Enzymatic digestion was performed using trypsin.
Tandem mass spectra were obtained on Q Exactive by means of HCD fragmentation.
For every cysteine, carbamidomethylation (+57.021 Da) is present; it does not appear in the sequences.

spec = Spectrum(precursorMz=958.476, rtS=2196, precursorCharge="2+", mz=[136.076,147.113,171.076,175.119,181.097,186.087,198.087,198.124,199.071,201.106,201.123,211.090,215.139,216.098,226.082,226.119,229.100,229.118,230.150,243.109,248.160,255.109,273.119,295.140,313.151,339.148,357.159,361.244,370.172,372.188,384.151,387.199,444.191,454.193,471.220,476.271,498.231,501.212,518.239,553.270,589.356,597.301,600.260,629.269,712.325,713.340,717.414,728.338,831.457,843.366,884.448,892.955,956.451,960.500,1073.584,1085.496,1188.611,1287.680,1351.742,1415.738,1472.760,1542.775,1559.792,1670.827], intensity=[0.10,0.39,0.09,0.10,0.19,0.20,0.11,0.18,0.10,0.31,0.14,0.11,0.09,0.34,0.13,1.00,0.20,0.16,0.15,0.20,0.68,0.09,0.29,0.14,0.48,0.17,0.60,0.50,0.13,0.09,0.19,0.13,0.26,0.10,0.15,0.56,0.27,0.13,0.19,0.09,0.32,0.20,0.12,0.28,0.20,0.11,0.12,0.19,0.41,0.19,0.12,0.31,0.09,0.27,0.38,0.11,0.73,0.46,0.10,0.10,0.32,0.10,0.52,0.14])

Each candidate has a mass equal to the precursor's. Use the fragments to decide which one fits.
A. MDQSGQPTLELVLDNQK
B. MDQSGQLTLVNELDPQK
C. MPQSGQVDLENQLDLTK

C: MPQSGQVDLENQLDLTK. Matches among the b and y ions: 2 for A, 2 for B and 24 for C.

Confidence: 99%
Peak assignments: 147.11 y1, 186.09 GQ internal, 198.09 QS-H2O internal, 198.12 PQ-CO internal, 201.11 a2, 201.12 DL-CO internal, 211.09 b2-H2O, 215.14 LT internal, 216.10 QS internal, 226.12 PQ internal, 229.10 b2, 229.12 DL internal, 230.15 y2-H2O, 243.11 NQ internal, 248.16 y2, 255.11 QSG-H2O internal, 273.12 QSG internal, 295.14 PQS-H2O internal, 313.15 PQS internal, 339.15 b3-H2O, 357.16 b3, 361.24 y3, 370.17 PQSG internal, 372.19 SGQV internal, 444.19 b4, 471.22 NQLD internal, 476.27 y4, 498.23 PQSGQ internal, 501.21 b5, 589.36 y5, 597.30 PQSGQV internal, 629.27 b6, 717.41 y6, 728.34 b7, 831.46 y7, 843.37 b8, 884.45 y16-NH3++, 892.96 y16++, 956.45 b9, 960.50 y8, 1073.58 y9, 1085.50 b10, 1188.61 y10, 1287.68 y11, 1415.74 y12, 1472.76 y13, 1542.78 y14-NH3, 1559.79 y14, 1670.83 y15-NH3